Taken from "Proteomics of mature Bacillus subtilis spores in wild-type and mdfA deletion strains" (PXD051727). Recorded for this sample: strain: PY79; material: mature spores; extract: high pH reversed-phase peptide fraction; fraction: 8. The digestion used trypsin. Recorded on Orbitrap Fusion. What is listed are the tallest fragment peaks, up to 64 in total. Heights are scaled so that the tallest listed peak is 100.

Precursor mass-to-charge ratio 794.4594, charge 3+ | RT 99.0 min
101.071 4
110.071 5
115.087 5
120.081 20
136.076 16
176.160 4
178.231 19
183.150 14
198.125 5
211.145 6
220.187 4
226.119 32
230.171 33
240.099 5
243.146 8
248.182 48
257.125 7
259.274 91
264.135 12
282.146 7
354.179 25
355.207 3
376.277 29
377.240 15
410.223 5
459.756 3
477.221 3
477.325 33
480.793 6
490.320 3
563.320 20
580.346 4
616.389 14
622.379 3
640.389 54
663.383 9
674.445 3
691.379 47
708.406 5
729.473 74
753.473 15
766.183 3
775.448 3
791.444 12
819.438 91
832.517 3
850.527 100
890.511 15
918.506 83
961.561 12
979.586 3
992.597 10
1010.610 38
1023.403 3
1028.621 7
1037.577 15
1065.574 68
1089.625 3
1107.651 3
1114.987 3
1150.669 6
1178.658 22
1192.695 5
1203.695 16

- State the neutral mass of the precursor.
  Computed: 2380.356 Da. Method: (m/z − 1.00728) × 3.

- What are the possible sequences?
  (+229.16)-FWQQVFLPQQPIYTK(+229.16)
Confidence: fairly confident

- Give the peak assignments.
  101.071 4 imm Q
110.071 5 unassigned
115.087 5 unassigned
120.081 20 imm F
136.076 16 imm Y
176.160 4 unassigned
178.231 19 unassigned
183.150 14 internal LP-CO
198.125 5 internal PQ-CO
211.145 6 internal LP
220.187 4 unassigned
226.119 32 internal PQ
230.171 33 tag ion
240.099 5 unassigned
243.146 8 unassigned
248.182 48 unassigned
257.125 7 internal QQ
259.274 91 unassigned
264.135 12 unassigned
282.146 7 unassigned
354.179 25 internal PQQ
355.207 3 unassigned
376.277 29 y1
377.240 15 b1
410.223 5 unassigned
459.756 3 unassigned
477.221 3 unassigned
477.325 33 y2
480.793 6 y6-H2O 2+
490.320 3 unassigned
563.320 20 b2
580.346 4 unassigned
616.389 14 unassigned
622.379 3 y3-H2O
640.389 54 y3
663.383 9 a3
674.445 3 unassigned
691.379 47 b3
708.406 5 unassigned
729.473 74 unassigned
753.473 15 y4
766.183 3 unassigned
775.448 3 unassigned
791.444 12 a4
819.438 91 b4
832.517 3 y5-H2O
850.527 100 y5
890.511 15 a5
918.506 83 b5
961.561 12 y6-NH3
979.586 3 unassigned
992.597 10 unassigned
1010.610 38 unassigned
1023.403 3 unassigned
1028.621 7 unassigned
1037.577 15 a6
1065.574 68 b6
1089.625 3 y7-NH3
1107.651 3 unassigned
1114.987 3 unassigned
1150.669 6 a7
1178.658 22 b7
1192.695 5 unassigned
1203.695 16 y8

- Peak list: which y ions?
  y1, y2, y3, y4, y5 and y8.

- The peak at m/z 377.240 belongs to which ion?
  mz=377.240; ion=b1; description=the first residue (F), charge 1+

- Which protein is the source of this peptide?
  Glycogen biosynthesis protein GlgD (glgD, P39124), residues 226 to 240.